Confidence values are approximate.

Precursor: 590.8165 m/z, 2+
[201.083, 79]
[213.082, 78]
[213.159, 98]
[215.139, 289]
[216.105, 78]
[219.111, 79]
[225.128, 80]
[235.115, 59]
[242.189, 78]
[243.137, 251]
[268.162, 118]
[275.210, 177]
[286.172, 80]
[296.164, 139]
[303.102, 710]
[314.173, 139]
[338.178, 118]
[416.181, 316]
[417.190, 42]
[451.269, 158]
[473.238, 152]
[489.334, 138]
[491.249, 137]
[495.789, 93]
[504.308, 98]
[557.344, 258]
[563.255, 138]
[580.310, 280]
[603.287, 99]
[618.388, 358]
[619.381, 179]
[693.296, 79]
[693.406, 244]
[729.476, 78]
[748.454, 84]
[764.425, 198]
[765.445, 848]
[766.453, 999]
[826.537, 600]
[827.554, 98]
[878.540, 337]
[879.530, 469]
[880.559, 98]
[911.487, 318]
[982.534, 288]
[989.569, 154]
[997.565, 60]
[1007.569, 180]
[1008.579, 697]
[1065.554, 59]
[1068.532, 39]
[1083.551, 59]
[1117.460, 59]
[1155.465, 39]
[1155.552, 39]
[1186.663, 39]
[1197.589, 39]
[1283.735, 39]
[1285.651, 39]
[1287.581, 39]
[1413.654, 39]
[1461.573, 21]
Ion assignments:
mz,ion
275.210,y2 +KK
489.334,y4 +TL
618.388,y5 +E
765.445,y6 +F
878.540,y7 +L
1007.569,y8 +E
303.102,b2 +(+42.01)-ME
416.181,b3 +L
563.255,b4 +F
989.569,y8-H2O
495.789,y8-NH3++
491.249,int. LFET
Suggested sequence: (+42.01)-MELFETLKK [almost certain]
PTMs: acetylation on the N-terminus
Calculated mass: 1179.6209 Da
Precursor error: -2.1 ppm
Matched intensity: 31%
Bond coverage: 6 of 8
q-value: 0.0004
Neutral mass: 1179.618 Da

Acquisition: Sample species: Oncorhynchus mykiss. Sample details: material: posterior intestinal mucosa; treatment: Yersinia ruckeri biotype 2 (A7959-11) bath exposure; time: 3 days post exposure; extract: FASP tryptic digest. enzyme=trypsin. The instrument in this experiment was TripleTOF 5600.